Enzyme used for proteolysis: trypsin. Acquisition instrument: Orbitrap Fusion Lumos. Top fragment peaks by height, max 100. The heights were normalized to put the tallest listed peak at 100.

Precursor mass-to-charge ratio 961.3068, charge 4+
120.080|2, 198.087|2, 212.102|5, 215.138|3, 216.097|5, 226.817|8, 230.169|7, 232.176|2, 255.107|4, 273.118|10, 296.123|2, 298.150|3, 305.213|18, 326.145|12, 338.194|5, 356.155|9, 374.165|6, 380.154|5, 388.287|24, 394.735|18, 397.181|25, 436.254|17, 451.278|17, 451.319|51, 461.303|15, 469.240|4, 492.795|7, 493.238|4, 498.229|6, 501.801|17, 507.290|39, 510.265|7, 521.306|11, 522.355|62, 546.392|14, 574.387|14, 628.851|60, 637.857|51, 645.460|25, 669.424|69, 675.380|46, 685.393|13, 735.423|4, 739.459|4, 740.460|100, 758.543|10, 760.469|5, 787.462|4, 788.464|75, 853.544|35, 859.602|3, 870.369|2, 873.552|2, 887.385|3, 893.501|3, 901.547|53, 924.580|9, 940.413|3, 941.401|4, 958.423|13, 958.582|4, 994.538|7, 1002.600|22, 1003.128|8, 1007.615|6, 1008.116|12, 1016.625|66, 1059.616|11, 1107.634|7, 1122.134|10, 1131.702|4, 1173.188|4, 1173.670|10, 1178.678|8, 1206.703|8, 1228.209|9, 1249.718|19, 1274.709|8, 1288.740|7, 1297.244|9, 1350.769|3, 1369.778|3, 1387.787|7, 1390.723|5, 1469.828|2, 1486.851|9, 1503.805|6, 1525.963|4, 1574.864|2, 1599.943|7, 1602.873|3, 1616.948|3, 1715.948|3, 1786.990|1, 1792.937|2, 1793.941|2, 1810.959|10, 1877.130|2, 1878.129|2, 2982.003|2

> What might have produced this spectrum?
[+304.2071]-MAPALLTGNTIVIK[+304.2071]PSEFTPNNAIAFAK[+304.2071], near certain, 99%

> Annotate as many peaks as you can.
120.080 → imm F
198.087 → int(NT-H2O)
212.102 → int(PN)
215.138 → int(LT)
216.097 → int(NT)
255.107 → int(TGN-H2O)
273.118 → int(TGN)
305.213 → cleaved tag
326.145 → int(PNN)
374.165 → int(TGNT)
397.181 → int(PNNA)
436.254 → b1
451.319 → y1
507.290 → b2
510.265 → int(PNNAI)
522.355 → y2
546.392 → int(IK[+304.2071])
645.460 → int(VIK[+304.2071])
669.424 → y3
675.380 → b4
740.460 → y4
758.543 → int(IVIK[+304.2071])
760.469 → a5
788.464 → b5
853.544 → y5
873.552 → a6
901.547 → b6
924.580 → y6
1002.600 → b7
1007.615 → b14-H2O 2+
1008.116 → b14-NH3 2+
1016.625 → b14 2+
1059.616 → b8
1122.134 → y15 2+
1173.188 → b17 2+
1178.678 → y16 2+
1228.209 → y17 2+
1249.718 → y9
1274.709 → b10
1288.740 → b19-NH3 2+
1297.244 → b19 2+
1350.769 → y10
1369.778 → b11-H2O
1387.787 → b11
1469.828 → b12-NH3
1486.851 → b12
1599.943 → b13
1792.937 → y14-H2O
1793.941 → y14-NH3
1810.959 → y14

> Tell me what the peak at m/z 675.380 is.
m/z 675.380 is assigned as b4, that is, the first 4 residues (MAPA), charge 1+.

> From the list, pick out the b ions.
b1, b2, b4, b5, b6, b7, b8, b10, b11, b12, b13, b14, b17 and b19.

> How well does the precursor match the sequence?
Compared with the calculated m/z (961.3072), the error amounts to -0.4 ppm.